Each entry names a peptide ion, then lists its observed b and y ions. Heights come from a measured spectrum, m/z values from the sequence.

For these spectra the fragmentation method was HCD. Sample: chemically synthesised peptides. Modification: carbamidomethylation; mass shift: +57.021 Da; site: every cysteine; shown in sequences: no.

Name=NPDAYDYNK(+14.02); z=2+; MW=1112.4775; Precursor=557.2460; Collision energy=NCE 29
#Mass|I|annotation
161.128|9|y1
212.103|21|b2
275.171|16|y2
327.130|6|b3
358.666|3|y5++
398.167|9|b4
438.235|46|y3
500.225|100|y8++
553.262|77|y4
716.325|61|y5
787.362|79|y6
902.389|69|y7
999.442|7|y8

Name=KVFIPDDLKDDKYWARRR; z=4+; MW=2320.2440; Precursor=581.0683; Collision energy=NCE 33
#Mass|I|annotation
175.119|56|y1
228.171|8|b2
375.239|5|b3
454.254|3|y6++
465.253|8|y10+++
502.948|22|y11+++
518.302|19|y7++
541.290|11|y12+++
575.815|25|y8++
579.632|5|y13+++
611.983|100|y14+++
612.317|98|b15+++
633.329|37|y9++
649.678|9|y15+++
664.351|2|b16+++
697.376|20|y10++
698.701|6|y16+++
716.385|2|b17+++
731.724|3|y17+++
753.918|9|y11++
811.432|12|y12++
815.430|8|b7
868.945|8|y13++
917.471|52|y14++
917.972|34|b15++

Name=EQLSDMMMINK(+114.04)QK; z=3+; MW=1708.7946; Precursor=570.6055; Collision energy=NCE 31
#Mass|I|annotation
147.113|10|y1
258.108|17|b2
275.171|10|y2
371.193|8|b3
372.722|7|y5++
438.242|4|y6++
458.225|2|b4
503.762|7|y7++
517.309|28|y3
569.282|7|y8++
573.251|8|b5
626.796|4|y9++
631.352|100|y4
670.312|8|y10++
704.292|16|b6
726.854|5|y11++
744.436|75|y5
835.332|12|b7
875.477|63|y6
966.373|3|b8
1006.517|21|y7
1137.558|4|y8
1252.585|2|y9

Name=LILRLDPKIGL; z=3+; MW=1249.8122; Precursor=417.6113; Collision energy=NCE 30
#Mass|I|annotation
132.102|17|y1
189.123|20|y2
227.175|18|b2
302.207|15|y3
430.302|7|y4
456.287|12|y8++
475.313|17|b8++
512.829|100|y9++
527.355|66|y5
569.371|48|y10++

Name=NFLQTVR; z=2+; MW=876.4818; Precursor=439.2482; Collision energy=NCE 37
#Mass|I|annotation
175.119|56|y1
262.119|15|b2
274.187|11|y2
375.235|29|y3
503.294|72|y4
616.378|100|y5
763.446|8|y6

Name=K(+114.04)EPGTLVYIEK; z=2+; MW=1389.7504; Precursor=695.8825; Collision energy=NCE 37
#Mass|I|annotation
147.113|19|y1
276.155|33|y2
372.188|33|b2
389.239|21|y3
510.292|6|y9++
552.303|59|y4
627.310|2|b5
651.371|26|y5
740.394|7|b6
764.455|11|y6
839.462|9|b7
865.503|6|y7
922.524|17|y8
1002.525|8|b8
1019.577|100|y9
1148.620|4|y10

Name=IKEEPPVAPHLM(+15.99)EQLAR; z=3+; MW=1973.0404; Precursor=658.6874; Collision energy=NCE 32
#Mass|I|annotation
175.119|6|y1
242.186|12|b2
246.156|1|y2
347.692|1|b6++
371.229|10|b3
487.299|3|y4
500.271|5|b4
507.263|6|y8++
549.801|2|b10++
555.790|15|y9++
591.308|7|y10++
616.341|2|y5
640.843|1|y11++
689.369|16|y12++
737.895|100|y13++
763.377|4|y6
802.417|3|y14++
808.411|2|b14++
864.483|1|b8
866.938|9|y15++
876.461|5|y7
1110.572|20|y9
1181.609|5|y10
1280.678|1|y11
1377.731|4|y12

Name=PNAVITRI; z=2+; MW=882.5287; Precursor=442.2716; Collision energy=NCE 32
#Mass|I|annotation
132.102|15|y1
212.103|48|b2
283.140|30|b3
288.203|3|y2
376.724|5|b7++
382.208|4|b4
389.251|38|y3
502.335|77|y4
601.403|37|y5
672.440|73|y6
752.441|6|b7
786.483|100|y7

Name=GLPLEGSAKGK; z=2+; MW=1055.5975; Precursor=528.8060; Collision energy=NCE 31
#Mass|I|annotation
171.113|3|b2
204.134|2|y2
268.166|3|b3
332.229|1|y3
395.227|1|y8++
403.266|1|y4
443.753|100|y9++
547.320|12|y6
676.362|25|y7
789.446|11|y8
886.499|19|y9